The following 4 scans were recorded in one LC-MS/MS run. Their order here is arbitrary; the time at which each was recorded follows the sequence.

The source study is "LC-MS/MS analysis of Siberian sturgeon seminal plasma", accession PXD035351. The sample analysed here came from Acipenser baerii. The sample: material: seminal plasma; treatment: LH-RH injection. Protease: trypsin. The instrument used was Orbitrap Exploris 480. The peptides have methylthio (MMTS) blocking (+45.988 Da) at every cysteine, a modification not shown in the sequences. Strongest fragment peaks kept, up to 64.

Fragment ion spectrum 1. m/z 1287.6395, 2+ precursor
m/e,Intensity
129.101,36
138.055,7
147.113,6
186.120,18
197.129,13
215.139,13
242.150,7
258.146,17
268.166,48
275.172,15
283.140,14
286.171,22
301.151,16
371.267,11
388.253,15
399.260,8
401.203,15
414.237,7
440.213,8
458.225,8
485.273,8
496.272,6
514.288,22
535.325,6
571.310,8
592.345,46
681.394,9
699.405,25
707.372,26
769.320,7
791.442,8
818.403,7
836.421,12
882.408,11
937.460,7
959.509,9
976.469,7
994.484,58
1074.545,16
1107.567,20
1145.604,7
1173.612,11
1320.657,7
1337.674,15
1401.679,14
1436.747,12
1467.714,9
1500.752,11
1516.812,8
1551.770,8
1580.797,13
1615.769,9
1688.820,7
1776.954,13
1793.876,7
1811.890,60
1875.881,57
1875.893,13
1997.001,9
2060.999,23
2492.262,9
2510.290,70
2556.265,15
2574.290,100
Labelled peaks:
147.113 y1 +K
275.172 y2 +Q
388.253 y3 +L
535.325 y4 +F
592.345 y5 +G
707.372 y6 +N[Deamidated]
836.421 y7 +E
937.460 y8 +T
994.484 y9 +G
1107.567 y10 +I
1401.679 y12 +M[Oxidation]F
1500.752 y13 +V
1615.769 y14 +D
1875.881 y16 +PY
2060.999 y18 +GK
215.139 b2 +IT
399.260 b4 +AL
514.288 b5 +D
571.310 b6 +G
699.405 b7 +K
959.509 b9 +PY
1074.545 b10 +D
1173.612 b11 +V
1320.657 b12 +M[Oxidation]
1467.714 b13 +F
1580.797 b14 +I
129.101 y1-H2O
258.146 y2-NH3
818.403 y7-H2O
976.469 y9-H2O
1337.674 y12-CH4SO
1436.747 y13-CH4SO
1551.770 y14-CH4SO
1811.890 y16-CH4SO
1997.001 y18-CH4SO
197.129 b2-H2O
268.166 b3-H2O
496.272 b5-H2O
681.394 b7-H2O
1516.812 b14-CH4SO
371.267 a4
2574.290 precursor
242.150 int LQ
301.151 int DGK
401.203 int TALD
414.237 int LDGK
769.320 int PYDVM[Oxidation]F
Leading candidate: ITALDGKPYDVM[Oxidation]FIGTEN[Deamidated]GFLQK
How sure: 99%
Could also be: none found
Eluted at 60.2 min

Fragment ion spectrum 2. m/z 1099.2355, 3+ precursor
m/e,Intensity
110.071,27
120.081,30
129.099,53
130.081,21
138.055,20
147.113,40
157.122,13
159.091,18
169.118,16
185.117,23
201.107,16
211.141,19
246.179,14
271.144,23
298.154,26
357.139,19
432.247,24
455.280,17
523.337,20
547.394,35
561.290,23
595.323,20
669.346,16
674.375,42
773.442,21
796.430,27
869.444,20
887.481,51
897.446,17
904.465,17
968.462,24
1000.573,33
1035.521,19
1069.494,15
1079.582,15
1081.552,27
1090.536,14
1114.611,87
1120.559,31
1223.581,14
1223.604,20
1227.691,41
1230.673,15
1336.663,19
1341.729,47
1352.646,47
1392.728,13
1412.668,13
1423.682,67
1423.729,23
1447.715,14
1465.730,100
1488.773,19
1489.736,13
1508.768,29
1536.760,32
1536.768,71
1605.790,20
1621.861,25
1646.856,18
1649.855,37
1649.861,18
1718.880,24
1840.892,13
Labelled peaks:
147.113 y1 +K
246.179 y2 +V
432.247 y4 +DA
561.290 y5 +E
674.375 y6 +L
773.442 y7 +V
887.481 y8 +N
1000.573 y9 +L
1114.611 y10 +N
1227.691 y11 +L
1341.729 y12 +N
1488.773 y13 +M[Oxidation]
1646.856 y15 +SA
211.141 b2 +LP
796.430 b7
1079.582 b10 +PVS
1336.663 b12 +QE
1465.730 b13 +E
1536.768 b14 +A
1649.855 b15 +L
904.465 b17++ +SA
595.323 b11-H2O++
1447.715 b13-H2O
1718.880 b16-H2O
1423.729 b26-H2O++
1508.768 a14
1621.861 a15
Leading candidate: LPSVQDRPVSQEEALSAM[Oxidation]NLNLNVLEDAVK
How sure: 99%
Could also be: none found
Eluted at 67.3 min

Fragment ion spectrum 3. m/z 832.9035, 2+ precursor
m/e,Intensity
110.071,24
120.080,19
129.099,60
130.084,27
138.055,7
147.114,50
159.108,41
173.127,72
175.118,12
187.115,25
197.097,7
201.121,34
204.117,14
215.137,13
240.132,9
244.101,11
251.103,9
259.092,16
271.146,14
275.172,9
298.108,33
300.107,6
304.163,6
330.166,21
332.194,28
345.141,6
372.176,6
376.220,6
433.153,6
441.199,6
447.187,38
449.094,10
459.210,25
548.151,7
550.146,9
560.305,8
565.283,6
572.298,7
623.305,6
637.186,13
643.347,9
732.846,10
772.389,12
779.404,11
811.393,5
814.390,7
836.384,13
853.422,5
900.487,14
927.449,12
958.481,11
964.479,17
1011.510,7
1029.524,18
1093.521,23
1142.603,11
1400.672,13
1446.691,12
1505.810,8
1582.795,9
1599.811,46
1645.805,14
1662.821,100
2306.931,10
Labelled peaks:
147.114 y1 +K
275.172 y2 +Q
332.194 y3 +G
560.305 y5 +LN[Deamidated]
836.384 y7 +EM[Oxidation]
964.479 y8 +K
1093.521 y9 +E
732.846 y12++ +EEL
201.121 b2 +SI
330.166 b3 +E
459.210 b4 +E
572.298 b5 +L
958.481 b8 +EKE
130.084 y1-NH3
643.347 y6-CH4SO
772.389 y7-CH4SO
900.487 y8-CH4SO
1029.524 y9-CH4SO
1142.603 y10-CH4SO
1446.691 y12-H2O
441.199 b4-H2O
173.127 a2
372.176 int IEE
Leading candidate: SIEELEKEM[Oxidation]LN[Deamidated]GQK
How sure: 95%
Could also be: none found
Eluted at 23.9 min

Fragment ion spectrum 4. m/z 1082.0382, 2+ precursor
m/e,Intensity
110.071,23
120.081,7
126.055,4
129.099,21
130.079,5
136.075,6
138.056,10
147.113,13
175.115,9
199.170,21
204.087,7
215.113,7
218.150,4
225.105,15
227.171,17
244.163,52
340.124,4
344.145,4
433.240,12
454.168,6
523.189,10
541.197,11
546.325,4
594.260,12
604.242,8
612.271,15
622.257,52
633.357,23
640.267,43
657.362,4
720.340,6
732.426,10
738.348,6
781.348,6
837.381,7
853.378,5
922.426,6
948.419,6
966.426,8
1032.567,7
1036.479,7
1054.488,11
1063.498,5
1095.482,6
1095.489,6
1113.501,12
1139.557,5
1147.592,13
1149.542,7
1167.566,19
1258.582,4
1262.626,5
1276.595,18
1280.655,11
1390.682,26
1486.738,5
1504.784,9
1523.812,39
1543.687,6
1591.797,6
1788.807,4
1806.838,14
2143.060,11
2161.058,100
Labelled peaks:
147.113 y1 +K
244.163 y2 +P
1523.812 y13
340.124 b3 +HSD
454.168 b4 +N
541.197 b5 +S
640.267 b6 +V
966.426 b9 +PQT
1113.501 b10 +F
1806.838 b16
1032.567 y9-H2O
523.189 b5-H2O
622.257 b6-H2O
948.419 b9-H2O
1095.489 b10-H2O
781.348 b14-H2O++
1788.807 b16-H2O
612.271 a6
738.348 int PQTFYT
110.071 immonium H
120.081 immonium F
136.075 immonium Y
Leading candidate: HSDNSVPQTFYTTTNLIPK
How sure: 99%
Could also be: none found
Eluted at 48.2 min